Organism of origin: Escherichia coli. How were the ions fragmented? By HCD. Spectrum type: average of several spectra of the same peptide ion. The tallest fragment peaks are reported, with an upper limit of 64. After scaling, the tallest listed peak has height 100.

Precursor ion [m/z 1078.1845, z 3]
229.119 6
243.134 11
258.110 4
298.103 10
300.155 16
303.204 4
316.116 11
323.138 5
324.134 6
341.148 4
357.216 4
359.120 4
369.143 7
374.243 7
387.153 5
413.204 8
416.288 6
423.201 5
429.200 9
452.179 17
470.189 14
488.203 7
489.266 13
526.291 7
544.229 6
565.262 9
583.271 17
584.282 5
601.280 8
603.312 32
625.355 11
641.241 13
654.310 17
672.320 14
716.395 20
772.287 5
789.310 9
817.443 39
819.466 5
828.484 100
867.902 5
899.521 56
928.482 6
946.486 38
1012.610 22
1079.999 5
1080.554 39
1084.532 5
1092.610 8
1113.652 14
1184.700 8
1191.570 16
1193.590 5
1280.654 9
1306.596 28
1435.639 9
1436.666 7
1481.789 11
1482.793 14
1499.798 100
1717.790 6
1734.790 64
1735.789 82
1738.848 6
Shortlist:
  MLAVSSLVFSSASFAADLEDNMETLNDNLK, probability 90%
PTMs: none | Elemental formula: C139H222N34O50S2 | Calculated mass: 3231.5315 Da
Fragment assignments: internal-AAD 258.110, internal-ADL 300.155, y3-NH3 357.216, internal-EDN 359.120, y3 374.243, internal-ADLE 429.200, y4 489.266, y5 603.312, y6 716.395, y7 817.443, y15^2 867.902, y8-H2O 928.482, y8 946.486, y10 1191.570, b13 1280.654, y11 1306.596, y12 1435.639, y12+i 1436.666, y15 1734.790, y15+i 1735.789